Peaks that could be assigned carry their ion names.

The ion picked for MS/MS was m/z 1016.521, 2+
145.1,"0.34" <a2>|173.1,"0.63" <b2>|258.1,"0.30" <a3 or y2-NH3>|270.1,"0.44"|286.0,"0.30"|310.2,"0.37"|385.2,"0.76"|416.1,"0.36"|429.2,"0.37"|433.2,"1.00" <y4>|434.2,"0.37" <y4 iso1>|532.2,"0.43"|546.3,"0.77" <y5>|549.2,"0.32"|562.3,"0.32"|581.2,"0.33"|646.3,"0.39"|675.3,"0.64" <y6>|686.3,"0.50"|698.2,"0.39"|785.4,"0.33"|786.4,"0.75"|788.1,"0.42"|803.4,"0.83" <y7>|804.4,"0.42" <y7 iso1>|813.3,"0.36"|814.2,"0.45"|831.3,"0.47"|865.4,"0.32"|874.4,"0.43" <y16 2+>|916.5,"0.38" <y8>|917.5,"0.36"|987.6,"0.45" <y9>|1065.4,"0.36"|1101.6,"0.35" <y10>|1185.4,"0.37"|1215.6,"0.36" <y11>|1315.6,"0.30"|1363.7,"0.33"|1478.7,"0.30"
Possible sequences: {"TALPATDFNNALQEISAQK": 0.99}
Modifications: none
Calculated mass: 2031.0273 Da
Share of listed intensity explained: 41%
Cleavages seen: 10 of 18
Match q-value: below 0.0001
Protein: Peptidase C14, caspase catalytic subunit p20 (Tery_1841, Q114H7)
Residues: 1138-1156
Measured neutral mass: 2031.027 Da
Residues the ladder does not order: T1-A2, P4-F8, S16-K19

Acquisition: Taxonomy: Trichodesmium erythraeum IMS101. Sample conditions: strain: IMS101. Proteins were subjected to digestion with trypsin. The mass spectrometer was Orbitrap Fusion. The fragment scans are low resolution (about ±0.5 m/z).